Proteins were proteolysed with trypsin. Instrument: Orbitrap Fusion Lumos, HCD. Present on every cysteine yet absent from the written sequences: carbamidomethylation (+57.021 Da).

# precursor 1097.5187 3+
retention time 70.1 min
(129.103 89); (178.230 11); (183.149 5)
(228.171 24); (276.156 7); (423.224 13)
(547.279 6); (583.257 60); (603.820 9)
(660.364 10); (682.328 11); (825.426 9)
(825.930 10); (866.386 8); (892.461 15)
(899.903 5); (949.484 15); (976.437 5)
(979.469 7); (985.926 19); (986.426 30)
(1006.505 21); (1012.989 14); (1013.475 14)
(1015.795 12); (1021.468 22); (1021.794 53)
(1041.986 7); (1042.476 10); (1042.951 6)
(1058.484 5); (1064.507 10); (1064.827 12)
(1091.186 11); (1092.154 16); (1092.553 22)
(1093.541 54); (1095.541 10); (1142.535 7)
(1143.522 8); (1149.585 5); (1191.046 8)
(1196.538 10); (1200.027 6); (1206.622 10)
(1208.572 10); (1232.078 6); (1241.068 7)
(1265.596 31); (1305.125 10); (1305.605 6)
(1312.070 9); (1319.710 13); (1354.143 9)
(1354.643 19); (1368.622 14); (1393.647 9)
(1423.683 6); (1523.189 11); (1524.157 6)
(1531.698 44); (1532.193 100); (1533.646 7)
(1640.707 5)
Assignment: VKPTELCAGHLIGGTDSCQGDSGGPLVCFEK with an M+1 precursor (confidence 0.55); or VKPTELCAGHLIGGTDSCQ(+0.98)GDSGGPLVCFEK (confidence 0.20)
The 1 Da shift has two readings: isotope or deamidation.
Observed mass: 3289.534 Da (M+1 peak)
Fragment annotation (best match):
129.103: y1-18
228.171: b2
276.156: y2
423.224: y3
547.279: b10^2
583.257: y4
603.820: b11^2
660.364: b12^2
682.328: y5
825.426: b16^2
825.930: b16^2 isotope
892.461: y7
949.484: y8
985.926: y19^2
986.426: y19^2 isotope
1006.505: y9
1012.989: b19^2
1021.468: y29^3
1021.794: y29^3 isotope
1042.476: y20^2
1091.186: precursor-18^3
1093.541: b10
1142.535: b22^2
1191.046: b24-17^2
1206.622: b11
1208.572: y11
1265.596: y12
1319.710: b12
1354.143: b27^2
1354.643: b27^2 isotope
1393.647: y13
1523.189: y29-17^2
1531.698: y29^2
1532.193: y29^2 isotope
1640.707: y15